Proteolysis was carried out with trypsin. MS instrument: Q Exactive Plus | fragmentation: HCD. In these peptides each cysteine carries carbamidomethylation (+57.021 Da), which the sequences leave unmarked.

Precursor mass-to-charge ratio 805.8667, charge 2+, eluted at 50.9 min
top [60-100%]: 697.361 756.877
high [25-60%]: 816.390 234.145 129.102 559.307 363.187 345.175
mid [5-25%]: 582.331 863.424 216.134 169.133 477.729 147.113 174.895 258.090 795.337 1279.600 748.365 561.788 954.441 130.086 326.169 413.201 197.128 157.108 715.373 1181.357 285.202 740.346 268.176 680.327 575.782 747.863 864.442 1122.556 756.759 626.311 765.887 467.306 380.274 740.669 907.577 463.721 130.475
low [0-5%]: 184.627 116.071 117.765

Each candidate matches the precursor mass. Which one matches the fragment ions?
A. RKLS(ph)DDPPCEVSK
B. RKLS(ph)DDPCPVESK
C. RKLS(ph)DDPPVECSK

Option: B; peptide: RKLS(ph)DDPCPVESK. Ion matches (b and y): 5 for A, 7 for B and 5 for C.

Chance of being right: 0.99
Fragment matches:
129.102 → y1-H2O
130.086 → y1-NH3
147.113 → y1
169.133 → internal PV-CO
197.128 → internal PV
216.134 → y2-H2O
234.145 → y2
258.090 → internal PC
268.176 → b2-NH3
285.202 → b2
326.169 → internal PVE
345.175 → y3-H2O
363.187 → y3
380.274 → b3-H2O
413.201 → internal PVES
467.306 → b4-H3PO4
477.729 → b8-H3PO4^2
559.307 → y5
575.782 → b10-H3PO4^2
582.331 → b5-H3PO4
697.361 → b6-H3PO4
756.877 → parent-H3PO4^2
795.337 → b6
816.390 → y7
954.441 → b8-H3PO4
1279.600 → b11-H3PO4